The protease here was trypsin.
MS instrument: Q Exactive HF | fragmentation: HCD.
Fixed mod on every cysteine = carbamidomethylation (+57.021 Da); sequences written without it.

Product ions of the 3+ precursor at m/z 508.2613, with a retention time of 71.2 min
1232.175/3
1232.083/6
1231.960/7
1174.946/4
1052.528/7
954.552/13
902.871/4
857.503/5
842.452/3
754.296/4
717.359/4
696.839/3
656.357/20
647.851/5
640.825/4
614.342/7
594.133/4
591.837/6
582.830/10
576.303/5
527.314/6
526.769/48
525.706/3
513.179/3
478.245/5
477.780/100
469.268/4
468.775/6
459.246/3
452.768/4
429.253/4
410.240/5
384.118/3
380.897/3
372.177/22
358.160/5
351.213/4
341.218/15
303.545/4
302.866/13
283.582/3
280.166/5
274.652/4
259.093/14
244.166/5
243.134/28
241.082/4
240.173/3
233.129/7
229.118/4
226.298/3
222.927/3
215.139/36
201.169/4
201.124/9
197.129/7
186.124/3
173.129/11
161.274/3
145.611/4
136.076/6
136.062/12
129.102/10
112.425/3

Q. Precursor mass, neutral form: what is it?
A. 1521.762 Da, i.e. (m/z − 1.00728) × 3.

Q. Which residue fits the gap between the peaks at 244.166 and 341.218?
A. The distance between the peaks is 97.052, which fits the residue mass of proline (P), 97.053.

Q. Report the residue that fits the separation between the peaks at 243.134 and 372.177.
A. The gap is 129.043, which matches glutamate (E), residue mass 129.043.

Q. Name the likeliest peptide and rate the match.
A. IEEVPPRPPS[+79.9663]PPK, probability 99%

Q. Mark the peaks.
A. {"244.166": "y2", "341.218": "y3", "478.245": "y8^2", "1052.528": "y9", "526.769": "y9^2", "576.303": "y10^2", "640.825": "y11^2", "243.134": "b2", "372.177": "b3", "129.102": "y1-H2O", "410.240": "y4-H3PO4", "857.503": "y8-H3PO4", "429.253": "y8-H3PO4^2", "954.552": "y9-H3PO4", "477.780": "y9-H3PO4^2", "527.314": "y10-H3PO4^2", "591.837": "y11-H3PO4^2", "656.357": "y12-H3PO4^2", "696.839": "y12-NH3^2", "215.139": "a2", "197.129": "VP internal", "201.124": "EV-CO internal", "229.118": "EV internal", "241.082": "EE-H2O internal", "259.093": "EE internal", "351.213": "PPR internal", "358.160": "EEV internal"}

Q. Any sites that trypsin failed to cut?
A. No, none.

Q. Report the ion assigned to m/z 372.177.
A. m/z 372.177 is identified as b3, representing the first 3 residues (IEE), charge 1+.

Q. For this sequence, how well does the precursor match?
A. By calculation the m/z is 508.2604, which means an error of +1.9 ppm.

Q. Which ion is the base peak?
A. The m/z 477.780 peak is y9-H3PO4^2, meaning the last 9 residues (PPRPPSPPK), charge 2+ after loss of phosphoric acid.